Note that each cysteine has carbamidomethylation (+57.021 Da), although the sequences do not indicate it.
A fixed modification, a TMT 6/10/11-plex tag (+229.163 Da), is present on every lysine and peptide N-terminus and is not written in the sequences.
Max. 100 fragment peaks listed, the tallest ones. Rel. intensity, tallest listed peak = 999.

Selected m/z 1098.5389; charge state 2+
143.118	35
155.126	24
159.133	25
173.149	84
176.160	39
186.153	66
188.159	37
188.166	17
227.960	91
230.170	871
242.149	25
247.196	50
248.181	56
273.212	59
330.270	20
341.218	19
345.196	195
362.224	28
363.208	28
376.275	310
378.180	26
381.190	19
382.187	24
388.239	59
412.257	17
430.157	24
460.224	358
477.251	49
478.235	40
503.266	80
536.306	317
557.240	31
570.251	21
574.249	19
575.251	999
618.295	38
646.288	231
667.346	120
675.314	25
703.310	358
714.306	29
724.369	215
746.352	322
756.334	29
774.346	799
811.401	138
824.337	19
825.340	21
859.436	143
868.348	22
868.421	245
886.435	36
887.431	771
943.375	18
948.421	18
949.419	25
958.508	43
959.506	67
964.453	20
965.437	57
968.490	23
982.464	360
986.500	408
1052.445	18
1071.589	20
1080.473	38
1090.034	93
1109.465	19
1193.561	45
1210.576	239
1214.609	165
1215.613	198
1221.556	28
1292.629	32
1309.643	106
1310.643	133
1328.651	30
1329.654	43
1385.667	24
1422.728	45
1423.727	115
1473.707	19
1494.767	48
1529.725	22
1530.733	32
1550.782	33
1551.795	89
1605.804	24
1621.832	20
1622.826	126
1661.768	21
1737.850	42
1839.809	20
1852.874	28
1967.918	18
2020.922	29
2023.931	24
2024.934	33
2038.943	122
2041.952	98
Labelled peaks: 230.170 intact tag, 242.149 internal-GAL, 341.218 internal-GALV, 345.196 b1, 376.275 y1, 460.224 b2, 536.306 y2, 557.240 b3-H2O, 575.251 b3, 618.295 a4, 646.288 b4, 667.346 y3, 675.314 a5, 703.310 b5, 724.369 y4, 746.352 a6, 756.334 b6-H2O, 774.346 b6, 811.401 y5, 859.436 a7, 868.421 y6, 887.431 b7, 958.508 a8, 964.453 y7-H2O, 965.437 y7-NH3, 968.490 b8-H2O, 982.464 y7, 986.500 b8, 1080.473 y8-NH3, 1210.576 y9, 1214.609 b10, 1215.613 b10 iso1, 1309.643 y10, 1310.643 b11-H2O, 1328.651 b11, 1329.654 b11 iso1, 1385.667 b12, 1422.728 y11, 1529.725 b14, 1530.733 b14 iso1, 1550.782 y13, 1621.832 y14
Sequence: DDDAGALVIDNGSGMCK (99%)
Formula: C84[13C]8H152N22[15N]2O33S2; Calculated mass: 2195.0604 Da; Mass error: +1.3 ppm; Source protein: Actin, indirect flight muscle (Act88F, P83967); Order not shown by the fragments: I9-D10

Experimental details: organism=Drosophila melanogaster. Conditions of this sample: material: embryos; time: 18-24 h after egg laying; extract: anti-HA immunoprecipitation; mixed conditions: BRWD3-HA IP and Oregon-R control IP, 3 replicates each. Protein digestion was performed with trypsin. Mass spectrometer Orbitrap Fusion, fragmentation HCD.